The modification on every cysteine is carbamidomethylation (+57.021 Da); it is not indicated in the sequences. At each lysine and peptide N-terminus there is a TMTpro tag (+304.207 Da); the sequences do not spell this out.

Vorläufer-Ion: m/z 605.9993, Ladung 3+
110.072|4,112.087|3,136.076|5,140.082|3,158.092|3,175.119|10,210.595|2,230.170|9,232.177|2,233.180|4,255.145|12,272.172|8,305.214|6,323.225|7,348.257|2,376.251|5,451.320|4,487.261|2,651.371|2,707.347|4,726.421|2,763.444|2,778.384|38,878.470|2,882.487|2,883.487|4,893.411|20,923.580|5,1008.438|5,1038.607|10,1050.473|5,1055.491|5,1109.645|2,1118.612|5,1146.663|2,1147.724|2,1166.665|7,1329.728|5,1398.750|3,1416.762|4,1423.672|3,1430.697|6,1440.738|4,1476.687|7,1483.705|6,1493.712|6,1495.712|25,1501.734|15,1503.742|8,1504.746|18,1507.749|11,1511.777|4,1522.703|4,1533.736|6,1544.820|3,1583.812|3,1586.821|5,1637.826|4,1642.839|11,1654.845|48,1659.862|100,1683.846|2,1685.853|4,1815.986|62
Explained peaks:
  112.087 Imm-R-NH3
  136.076 Imm-Y
  158.092 y1-NH3
  175.119 y1
  255.145 y2-NH3
  272.172 y2
  305.214 whole tag
  348.257 a1
  376.251 b1
  487.261 y4
  707.347 y6
  778.384 y7
  893.411 y8
  923.580 b3
  1008.438 y9
  1038.607 b4
  1109.645 b5
  1166.665 b6
  1329.728 b7
  1398.750 b8-H2O
  1416.762 b8
  1440.738 y10
  1544.820 b9
  1815.986 precursor
Ranked matches:
  AKN[+0.9840]DAGYSQPR (confidence 0.99)
Mods: deamidation on N3
Organism: Python bivittatus
Measured neutral mass: 1814.976 Da

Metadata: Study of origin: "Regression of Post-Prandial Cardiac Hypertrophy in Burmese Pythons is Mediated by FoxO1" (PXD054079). Sample source (organism): Python bivittatus. The sample: material: heart ventricle tissue; mixed: pooled feeding timepoints (TMT multiplex). The protease here was trypsin. Instrument = Q Exactive HF-X. Peaks come from MaxQuant's processed lists, in which most multiply charged fragments are given as 1+.